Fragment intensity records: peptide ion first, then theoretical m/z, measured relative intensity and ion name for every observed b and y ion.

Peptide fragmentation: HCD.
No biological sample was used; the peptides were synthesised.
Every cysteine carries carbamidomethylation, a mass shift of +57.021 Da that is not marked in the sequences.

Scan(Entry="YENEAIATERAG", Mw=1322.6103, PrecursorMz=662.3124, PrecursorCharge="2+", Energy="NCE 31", peaks={293.113: (390, "b2"), 303.178: (70, "y3"), 407.156: (150, "b3"), 432.220: (100, "y4"), 533.268: (360, "y5"), 536.199: (100, "b4"), 580.781: (50, "y11^2"), 604.305: (1000, "y6"), 607.236: (110, "b5"), 717.389: (690, "y7"), 720.320: (30, "b6"), 788.426: (560, "y8"), 917.469: (210, "y9"), 1031.512: (500, "y10"), 1160.554: (80, "y11")})

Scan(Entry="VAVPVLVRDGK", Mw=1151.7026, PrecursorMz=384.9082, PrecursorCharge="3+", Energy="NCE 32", peaks={147.113: (60, "y1"), 171.113: (540, "b2"), 204.134: (190, "y2"), 270.181: (20, "b3"), 319.161: (20, "y3"), 344.211: (40, "y6^2"), 393.745: (60, "y7^2"), 442.272: (870, "y8^2"), 475.262: (80, "y4"), 491.806: (50, "y9^2"), 574.331: (230, "y5"), 687.415: (1000, "y6"), 786.483: (420, "y7"), 883.536: (240, "y8")})

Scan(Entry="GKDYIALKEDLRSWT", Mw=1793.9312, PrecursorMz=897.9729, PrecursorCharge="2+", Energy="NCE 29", peaks={186.124: (150, "b2"), 301.151: (290, "b3"), 306.145: (10, "y2"), 393.177: (10, "y3"), 464.214: (330, "b4"), 517.767: (20, "y8^2"), 574.309: (20, "y9^2"), 577.298: (270, "b5"), 609.828: (60, "y10^2"), 648.335: (260, "b6"), 662.362: (800, "y5"), 666.370: (60, "y11^2"), 701.888: (100, "b12^2"), 745.404: (40, "b13^2"), 747.901: (250, "y12^2"), 761.419: (280, "b7"), 777.389: (180, "y6"), 805.415: (250, "y13^2"), 838.444: (220, "b14^2"), 869.462: (30, "y14^2"), 906.432: (460, "y7"), 1018.557: (60, "b9"), 1034.526: (670, "y8"), 1133.584: (220, "b10"), 1147.611: (500, "y9"), 1218.648: (1000, "y10"), 1246.668: (30, "b11"), 1331.732: (290, "y11"), 1494.795: (90, "y12"), 1609.822: (70, "y13")})

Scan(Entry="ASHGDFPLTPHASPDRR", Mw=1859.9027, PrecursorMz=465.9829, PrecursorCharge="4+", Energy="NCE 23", peaks={166.114: (82, "y2^2"), 175.119: (14, "y1"), 280.147: (41, "y7^3"), 296.135: (41, "b3"), 312.498: (343, "y8^3"), 331.220: (41, "y2"), 346.181: (55, "y9^3"), 351.188: (41, "y6^2"), 356.656: (288, "b7^2"), 413.198: (55, "b8^2"), 416.227: (123, "y11^3"), 419.718: (82, "y7^2"), 463.722: (110, "b9^2"), 465.249: (55, "y12^3"), 468.244: (1000, "y8^2"), 518.768: (370, "y9^2"), 568.285: (41, "y15^3"), 575.310: (137, "y10^2"), 615.252: (192, "b6"), 623.836: (151, "y11^2"), 765.852: (27, "b15^2"), 825.389: (123, "b8"), 926.437: (27, "b9")})

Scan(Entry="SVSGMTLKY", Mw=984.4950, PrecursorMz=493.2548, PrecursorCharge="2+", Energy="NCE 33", peaks={182.081: (140, "y1"), 187.108: (590, "b2"), 274.140: (50, "b3"), 310.176: (550, "y2"), 328.178: (20, "y5^2"), 423.260: (130, "y3"), 524.308: (140, "y4"), 655.348: (60, "y5"), 712.370: (140, "y6"), 799.402: (1000, "y7")})

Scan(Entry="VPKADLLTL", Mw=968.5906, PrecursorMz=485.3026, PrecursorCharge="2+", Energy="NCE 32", peaks={132.102: (500, "y1"), 197.128: (110, "b2"), 233.150: (1000, "y2"), 312.689: (30, "b6^2"), 325.223: (50, "b3"), 396.261: (30, "b4"), 419.755: (40, "b8^2"), 435.768: (30, "y8^2"), 511.287: (110, "b5"), 624.372: (530, "b6"), 737.456: (710, "b7"), 773.477: (60, "y7"), 838.503: (180, "b8"), 870.529: (160, "y8")})